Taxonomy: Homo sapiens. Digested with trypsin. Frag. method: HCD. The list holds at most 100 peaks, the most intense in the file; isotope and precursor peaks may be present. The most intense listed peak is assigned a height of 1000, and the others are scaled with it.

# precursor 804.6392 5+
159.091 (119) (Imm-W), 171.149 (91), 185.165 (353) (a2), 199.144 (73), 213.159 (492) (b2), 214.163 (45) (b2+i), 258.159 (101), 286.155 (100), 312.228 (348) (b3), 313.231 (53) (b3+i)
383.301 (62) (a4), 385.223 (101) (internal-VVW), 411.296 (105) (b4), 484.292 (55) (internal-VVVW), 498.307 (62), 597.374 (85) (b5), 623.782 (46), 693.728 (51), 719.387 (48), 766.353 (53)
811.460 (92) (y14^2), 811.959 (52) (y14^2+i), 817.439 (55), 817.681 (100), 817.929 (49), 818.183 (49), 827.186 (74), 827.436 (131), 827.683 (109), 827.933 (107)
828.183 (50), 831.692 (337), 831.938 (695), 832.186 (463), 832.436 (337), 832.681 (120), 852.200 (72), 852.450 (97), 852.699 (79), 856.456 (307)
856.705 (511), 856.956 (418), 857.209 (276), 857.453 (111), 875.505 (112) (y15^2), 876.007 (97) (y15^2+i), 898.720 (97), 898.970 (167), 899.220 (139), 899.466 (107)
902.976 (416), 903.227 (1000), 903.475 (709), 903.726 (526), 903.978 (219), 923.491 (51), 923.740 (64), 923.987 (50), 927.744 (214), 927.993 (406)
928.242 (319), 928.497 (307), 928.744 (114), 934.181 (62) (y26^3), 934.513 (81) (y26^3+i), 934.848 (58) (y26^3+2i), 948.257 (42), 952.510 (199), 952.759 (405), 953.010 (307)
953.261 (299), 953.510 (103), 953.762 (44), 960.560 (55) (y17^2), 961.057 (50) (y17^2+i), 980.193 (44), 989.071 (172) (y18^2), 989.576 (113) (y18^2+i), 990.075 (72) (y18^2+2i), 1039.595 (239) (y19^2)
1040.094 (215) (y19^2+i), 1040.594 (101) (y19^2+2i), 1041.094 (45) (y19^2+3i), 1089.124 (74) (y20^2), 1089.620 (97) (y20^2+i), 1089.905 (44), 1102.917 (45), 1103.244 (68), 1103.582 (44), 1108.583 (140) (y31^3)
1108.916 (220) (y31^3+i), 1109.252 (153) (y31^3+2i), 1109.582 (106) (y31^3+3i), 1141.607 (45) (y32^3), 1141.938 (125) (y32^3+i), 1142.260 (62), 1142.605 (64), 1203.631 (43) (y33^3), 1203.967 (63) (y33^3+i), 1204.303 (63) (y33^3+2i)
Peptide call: IVVVWVGTNNHGHTAEQVTGGIKAIVQLVNERQPQAR
P(correct): 99%
Modified residues: none
Chemical formula: C176H288N56O52
Mass error: -0.4 ppm
Explained intensity: 28%
Source protein: Platelet-activating factor acetylhydrolase IB subunit alpha1 (PAFAH1B3, Q15102)
Protein's organism: Homo sapiens
Observed mass: 4018.160 Da
Residues the ladder does not order: I1-V2, G7-H11, G12-Q17, G21-I22, A24-R37